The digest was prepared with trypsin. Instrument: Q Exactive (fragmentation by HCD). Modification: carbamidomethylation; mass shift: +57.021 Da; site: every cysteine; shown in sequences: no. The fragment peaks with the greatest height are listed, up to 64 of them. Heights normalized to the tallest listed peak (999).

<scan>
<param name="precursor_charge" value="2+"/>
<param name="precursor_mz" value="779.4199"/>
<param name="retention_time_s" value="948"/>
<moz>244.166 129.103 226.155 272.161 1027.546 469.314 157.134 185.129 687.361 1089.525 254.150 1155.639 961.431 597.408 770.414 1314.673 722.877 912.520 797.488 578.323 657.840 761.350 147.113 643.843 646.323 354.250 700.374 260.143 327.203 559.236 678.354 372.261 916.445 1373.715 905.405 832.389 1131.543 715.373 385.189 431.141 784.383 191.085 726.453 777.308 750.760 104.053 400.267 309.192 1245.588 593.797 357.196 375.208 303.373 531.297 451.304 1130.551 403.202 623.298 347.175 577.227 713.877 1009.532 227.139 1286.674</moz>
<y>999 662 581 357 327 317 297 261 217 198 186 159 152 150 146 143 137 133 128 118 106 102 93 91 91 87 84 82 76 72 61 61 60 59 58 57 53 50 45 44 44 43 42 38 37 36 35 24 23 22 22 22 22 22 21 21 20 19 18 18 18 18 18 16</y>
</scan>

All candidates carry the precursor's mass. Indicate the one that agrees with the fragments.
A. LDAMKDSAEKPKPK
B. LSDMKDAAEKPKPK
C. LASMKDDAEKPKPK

Choose C, LASMKDDAEKPKPK. Matching the b and y ions to the spectrum gives 15 for A, 15 for B and 28 for C.

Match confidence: 0.99
Peak labels: 104.053 -> Imm-M | 129.103 -> y1-H2O | 147.113 -> y1 | 157.134 -> a2 | 185.129 -> b2 | 226.155 -> y2-H2O | 227.139 -> y2-NH3 | 244.166 -> y2 | 254.150 -> b3-H2O | 260.143 -> int. MK | 272.161 -> b3 | 347.175 -> int. SMK | 354.250 -> y3-H2O | 372.261 -> y3 | 375.208 -> a4 | 385.189 -> b4-H2O | 403.202 -> b4 | 431.141 -> int. DDAE | 451.304 -> y4-H2O | 469.314 -> y4 | 531.297 -> b5 | 578.323 -> y10 2+ | 593.797 -> b11 2+ | 597.408 -> y5 | 643.843 -> y11 2+ | 646.323 -> b6 | 657.840 -> b12 2+ | 678.354 -> y12-H2O 2+ | 687.361 -> y12 2+ | 713.877 -> y13-H2O 2+ | 722.877 -> y13 2+ | 726.453 -> y6 | 761.350 -> b7 | 770.414 -> precursor-H2O 2+ | 797.488 -> y7 | 832.389 -> b8 | 912.520 -> y8 | 961.431 -> b9 | 1009.532 -> y9-H2O | 1027.546 -> y9 | 1089.525 -> b10 | 1155.639 -> y10 | 1286.674 -> y11 | 1314.673 -> b12 | 1373.715 -> y12
Looks chimeric with: AIENSQTDGQDRPK (2+), giving 400.267 -> y3 | 700.374 -> y6 | 916.445 -> y8 | 1131.543 -> y10 | 1245.588 -> y11